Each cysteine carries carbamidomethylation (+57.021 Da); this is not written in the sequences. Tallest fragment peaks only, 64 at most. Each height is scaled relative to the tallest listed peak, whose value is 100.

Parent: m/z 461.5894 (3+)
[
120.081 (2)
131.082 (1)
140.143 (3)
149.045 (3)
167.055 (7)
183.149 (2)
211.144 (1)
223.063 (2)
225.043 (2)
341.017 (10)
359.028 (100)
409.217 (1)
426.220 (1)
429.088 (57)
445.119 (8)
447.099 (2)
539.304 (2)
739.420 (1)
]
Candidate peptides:
1. ASPLFQSLLNHR [90%]
PTMs: none
Error: -0.2 ppm
Backbone bonds with an ion: 3 of 11
From protein: Glucosidase 2 subunit beta (A0A0F7SVF7)
Residues: 208-219
Protein's organism: Phaffia rhodozyma
Neutral mass: 1381.746 Da
Peak assignments: imm. F at 120.081; y4 at 539.304; y6 at 739.420; y3 at 426.220; a2 at 131.082

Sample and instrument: Origin (species): Phaffia rhodozyma. Sample conditions: strain: CBS 6938; material: cells; time: 12 h culture; extract: K-ε-GG ubiquitin remnant peptide enrichment. Proteins were proteolysed with trypsin. For these measurements the instrument was Q Exactive HF-X and fragmentation was done by HCD.